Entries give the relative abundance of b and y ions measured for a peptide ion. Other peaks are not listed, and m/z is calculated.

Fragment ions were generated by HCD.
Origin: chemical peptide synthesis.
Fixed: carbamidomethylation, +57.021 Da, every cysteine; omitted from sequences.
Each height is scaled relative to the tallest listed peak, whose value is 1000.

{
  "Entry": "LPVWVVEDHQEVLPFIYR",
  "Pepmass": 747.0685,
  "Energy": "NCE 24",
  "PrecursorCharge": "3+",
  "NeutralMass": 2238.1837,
  "mz_array": [211.144, 310.213, 348.197, 496.292, 595.360, 602.311, 666.833, 695.388, 708.867, 716.367, 772.909, 773.388, 808.472, 822.923, 872.457, 907.540, 965.497, 1015.031, 1036.583, 1063.557, 1075.557, 1164.641],
  "intensity_array": [286, 143, 95, 95, 48, 95, 286, 476, 95, 286, 95, 143, 143, 333, 476, 143, 1000, 524, 95, 143, 48, 48],
  "ann": ["b2", "b3", "y5(2+)", "b4", "b5", "b10(2+)", "b11(2+)", "y5", "y11(2+)", "b12(2+)", "b13(2+)", "y12(2+)", "y6", "y13(2+)", "y14(2+)", "y7", "y15(2+)", "y16(2+)", "y8", "y17(2+)", "b9", "y9"]
}

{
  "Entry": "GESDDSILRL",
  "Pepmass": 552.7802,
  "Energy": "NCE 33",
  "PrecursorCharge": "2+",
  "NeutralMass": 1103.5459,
  "mz_array": [132.102, 187.071, 274.103, 288.203, 389.130, 401.287, 514.371, 601.403, 716.430, 831.457, 918.489],
  "intensity_array": [20, 540, 70, 250, 20, 370, 220, 550, 550, 340, 1000],
  "ann": ["y1", "b2", "b3", "y2", "b4", "y3", "y4", "y5", "y6", "y7", "y8"]
}

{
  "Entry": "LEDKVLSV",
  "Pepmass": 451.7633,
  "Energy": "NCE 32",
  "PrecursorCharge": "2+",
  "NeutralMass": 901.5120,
  "mz_array": [118.086, 205.118, 243.134, 318.202, 358.161, 417.271, 486.256, 545.366, 585.324, 660.393, 698.408, 785.440, 789.435],
  "intensity_array": [700, 990, 620, 60, 170, 50, 250, 100, 900, 1000, 320, 160, 640],
  "ann": ["y1", "y2", "b2", "y3", "b3", "y4", "b4", "y5", "b5", "y6", "b6", "b7", "y7"]
}

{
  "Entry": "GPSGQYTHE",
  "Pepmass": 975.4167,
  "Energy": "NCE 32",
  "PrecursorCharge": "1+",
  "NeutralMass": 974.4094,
  "mz_array": [242.114, 285.119, 299.135, 386.167, 427.194, 549.230, 590.257, 677.289, 691.305, 734.310, 821.342, 828.363, 918.395],
  "intensity_array": [80, 1000, 60, 720, 200, 660, 170, 60, 180, 330, 170, 670, 80],
  "ann": ["b3", "y2", "b4", "y3", "b5", "y4", "b6", "y5", "b7", "y6", "y7", "b8", "y8"]
}

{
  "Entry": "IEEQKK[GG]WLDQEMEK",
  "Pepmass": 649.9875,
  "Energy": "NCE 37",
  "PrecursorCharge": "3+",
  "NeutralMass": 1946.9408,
  "mz_array": [147.113, 243.134, 276.155, 372.177, 407.196, 536.238, 664.297, 724.864, 779.324, 853.414, 870.468, 892.408, 917.936, 1056.547, 1078.487, 1320.625, 1448.720],
  "intensity_array": [680, 790, 460, 130, 790, 390, 590, 200, 1000, 60, 90, 700, 70, 70, 910, 260, 90],
  "ann": ["y1", "b2", "y2", "b3", "y3", "y4", "y5", "y10(2+)", "y6", "y12(2+)", "b6", "y7", "y13(2+)", "b7", "y8", "y9", "y10"]
}

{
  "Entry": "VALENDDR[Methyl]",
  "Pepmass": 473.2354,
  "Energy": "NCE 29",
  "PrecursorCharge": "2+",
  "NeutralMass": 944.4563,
  "mz_array": [171.113, 189.135, 284.197, 304.162, 388.183, 413.239, 419.188, 423.701, 533.231, 662.274, 775.358, 846.395],
  "intensity_array": [550, 140, 80, 290, 190, 20, 80, 20, 600, 870, 1000, 500],
  "ann": ["b2", "y1", "b3", "y2", "y6(2+)", "b4", "y3", "y7(2+)", "y4", "y5", "y6", "y7"]
}

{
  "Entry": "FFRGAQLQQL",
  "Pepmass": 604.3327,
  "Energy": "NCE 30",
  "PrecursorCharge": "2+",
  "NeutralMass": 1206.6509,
  "mz_array": [132.102, 260.160, 295.144, 388.219, 410.727, 451.245, 474.756, 508.267, 538.785, 579.304, 707.362, 820.446, 913.521, 948.505, 1076.564],
  "intensity_array": [110, 320, 20, 190, 200, 100, 200, 20, 170, 170, 780, 730, 50, 1000, 60],
  "ann": ["y1", "y2", "b2", "y3", "b7(2+)", "b3", "b8(2+)", "b4", "b9(2+)", "b5", "b6", "b7", "y8", "b8", "b9"]
}

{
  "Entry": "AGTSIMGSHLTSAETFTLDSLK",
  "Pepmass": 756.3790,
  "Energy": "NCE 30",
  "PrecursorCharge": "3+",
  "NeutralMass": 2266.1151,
  "mz_array": [129.066, 147.113, 230.114, 347.229, 462.256, 575.340, 676.388, 781.907, 823.456, 853.933, 919.454, 924.504, 975.996, 1019.512, 1053.546, 1098.546, 1124.583, 1211.615, 1312.663, 1425.747],
  "intensity_array": [60, 240, 230, 310, 230, 170, 450, 220, 430, 280, 1000, 530, 460, 390, 340, 80, 190, 340, 560, 180],
  "ann": ["b2", "y1", "b3", "y3", "y4", "y5", "y6", "y14(2+)", "y7", "y16(2+)", "y17(2+)", "y8", "y18(2+)", "y19(2+)", "y9", "y21(2+)", "y10", "y11", "y12", "y13"]
}

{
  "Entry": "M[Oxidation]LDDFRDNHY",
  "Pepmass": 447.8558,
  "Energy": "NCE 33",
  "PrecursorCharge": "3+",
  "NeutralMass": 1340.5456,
  "mz_array": [182.081, 261.127, 319.140, 352.659, 376.154, 426.193, 433.183, 483.707, 491.181, 512.214, 541.220, 548.210, 597.762, 704.311, 851.379, 966.406, 1023.420, 1081.433],
  "intensity_array": [360, 40, 130, 30, 30, 1000, 100, 170, 30, 120, 370, 60, 130, 20, 30, 20, 110, 20],
  "ann": ["y1", "b2", "y2", "y5(2+)", "b3", "y6(2+)", "y3", "y7(2+)", "b4", "b8(2+)", "y8(2+)", "y4", "y9(2+)", "y5", "y6", "y7", "b8", "y8"]
}

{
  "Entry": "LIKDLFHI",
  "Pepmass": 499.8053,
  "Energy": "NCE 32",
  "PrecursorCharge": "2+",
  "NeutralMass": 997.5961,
  "mz_array": [132.102, 227.175, 269.161, 386.721, 416.229, 434.258, 443.263, 470.297, 529.313, 583.381, 644.340, 730.450, 772.435, 867.509, 885.519],
  "intensity_array": [80, 130, 480, 390, 140, 90, 250, 50, 110, 20, 370, 80, 1000, 60, 130],
  "ann": ["y1", "b2", "y2", "y6(2+)", "y3", "b7(2+)", "y7(2+)", "b4", "y4", "b5", "y5", "b6", "y6", "b7", "y7"]
}